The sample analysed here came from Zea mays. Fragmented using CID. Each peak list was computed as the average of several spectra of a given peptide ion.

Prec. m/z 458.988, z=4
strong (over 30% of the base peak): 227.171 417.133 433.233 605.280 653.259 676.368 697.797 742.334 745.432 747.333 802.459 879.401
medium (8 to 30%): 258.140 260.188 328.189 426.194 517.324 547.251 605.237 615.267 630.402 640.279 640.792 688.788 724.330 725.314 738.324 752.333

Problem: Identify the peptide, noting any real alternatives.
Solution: ILIVDWDVHHGN(deam)GTQK
Reliability: 98%

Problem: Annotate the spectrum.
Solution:
227.171,b2
258.140,y2-NH3
417.133,internal-DWD
433.233,y4
547.251,y10^2+
605.280,y6
640.279,y11^2+
640.792,y11^2+ M+1
688.788,y12-H2O^2+
697.797,y12^2+
724.330,y7-H2O
725.314,y7-NH3
738.324,y13-H2O^2+
742.334,y7
747.333,y13^2+
879.401,y8

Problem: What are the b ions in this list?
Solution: b2.

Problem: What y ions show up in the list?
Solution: y4, y6, y7, y8, y10, y11, y12 and y13.